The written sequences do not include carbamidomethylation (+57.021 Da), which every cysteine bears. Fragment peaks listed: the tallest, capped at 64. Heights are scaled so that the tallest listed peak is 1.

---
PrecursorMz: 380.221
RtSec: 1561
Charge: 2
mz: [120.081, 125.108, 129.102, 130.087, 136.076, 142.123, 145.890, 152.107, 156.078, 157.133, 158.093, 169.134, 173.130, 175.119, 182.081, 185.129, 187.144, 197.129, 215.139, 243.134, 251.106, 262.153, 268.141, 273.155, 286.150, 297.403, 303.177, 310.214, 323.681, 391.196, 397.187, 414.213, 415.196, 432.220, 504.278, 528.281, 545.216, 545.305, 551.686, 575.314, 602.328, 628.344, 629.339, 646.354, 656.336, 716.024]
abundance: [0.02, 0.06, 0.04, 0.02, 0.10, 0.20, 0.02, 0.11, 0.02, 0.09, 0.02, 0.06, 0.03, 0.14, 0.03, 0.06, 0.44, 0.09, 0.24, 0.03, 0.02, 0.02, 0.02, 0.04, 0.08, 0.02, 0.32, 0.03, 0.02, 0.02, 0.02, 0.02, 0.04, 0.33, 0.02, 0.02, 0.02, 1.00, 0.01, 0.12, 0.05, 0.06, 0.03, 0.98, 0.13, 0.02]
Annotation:
m/z 157.133: a2
m/z 158.093: y1-NH3
m/z 175.119: y1
m/z 185.129: b2
m/z 262.153: y2
m/z 323.681: y6²⁺
m/z 391.196: y3
m/z 504.278: y4
m/z 575.314: y5
m/z 628.344: y6-H2O
m/z 646.354: y6
Leading candidate: LAALESR
Reliability: very strong
Could also be: none close
PTMs: none
Monoisotopic mass: 758.4287 Da
Intensity explained: 29%
Bond coverage: 6 of 6
From protein: Peptide hydrolase (AO090701000860, Q2U7F5)
Protein's organism: Aspergillus oryzae
Order not fixed by the main ion series: none

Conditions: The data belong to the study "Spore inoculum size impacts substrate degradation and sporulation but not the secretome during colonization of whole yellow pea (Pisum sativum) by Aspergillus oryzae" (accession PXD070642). The study covers Lathyrus oleraceus and Aspergillus oryzae RIB40. Conditions of this sample: material: aqueous extract of colonized pea; time: 7 days; medium: whole yellow pea (solid-state fermentation). Proteins were cut into peptides with trypsin. Mass spectrometer used: Orbitrap Exploris 480.